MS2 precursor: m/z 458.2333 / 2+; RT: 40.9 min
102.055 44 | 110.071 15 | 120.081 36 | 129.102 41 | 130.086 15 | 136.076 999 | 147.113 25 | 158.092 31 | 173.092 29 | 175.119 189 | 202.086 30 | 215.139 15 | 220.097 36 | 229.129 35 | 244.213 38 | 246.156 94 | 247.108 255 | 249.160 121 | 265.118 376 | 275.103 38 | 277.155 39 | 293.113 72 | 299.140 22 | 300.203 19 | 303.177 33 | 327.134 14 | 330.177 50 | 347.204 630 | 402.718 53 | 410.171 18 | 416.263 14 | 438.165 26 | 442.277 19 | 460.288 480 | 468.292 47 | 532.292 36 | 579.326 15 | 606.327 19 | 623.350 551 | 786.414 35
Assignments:
ion	m/z
y1 +R	175.119
y2 +A	246.156
y3 +T	347.204
y4 +I	460.288
y5 +Y	623.350
y6 +Y	786.414
b2 +EY	293.113
y1-NH3	158.092
y2-NH3	229.129
y3-NH3	330.177
y4-H2O	442.277
y5-NH3	606.327
y5-H2O++	303.177
b2-H2O	275.103
b3-H2O	438.165
a1	102.055
a2	265.118
int. TA	173.092
int. IT	215.139
int. YI-CO	249.160
int. YI	277.155
int. YY-CO	299.140
int. YY	327.134
Imm-Y	136.076
Leading candidate: EYYITAR
Match probability: 99%
Molecular formula: C42H62N10O13; Monoisotopic mass: 914.4498 Da; Error: +2.5 ppm; Share of listed intensity explained: 85%; Backbone bonds with an ion: 6 of 6; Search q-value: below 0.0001; From protein: 60S ribosomal protein L18a (EHI_035600, C4LXZ0); Position in protein: 3-9

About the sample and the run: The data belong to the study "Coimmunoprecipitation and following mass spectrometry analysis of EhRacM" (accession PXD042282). Sample species: Entamoeba histolytica HM-1:IMSS. Experimental condition: strain: HM-1:IMSS; material: trophozoites; genotype: HA-EhRacM overexpression; treatment: DSP crosslinking; medium: BIS medium; extract: anti-HA co-immunoprecipitation eluate. Digestion protease: trypsin. MS/MS acquired on Orbitrap Fusion Lumos.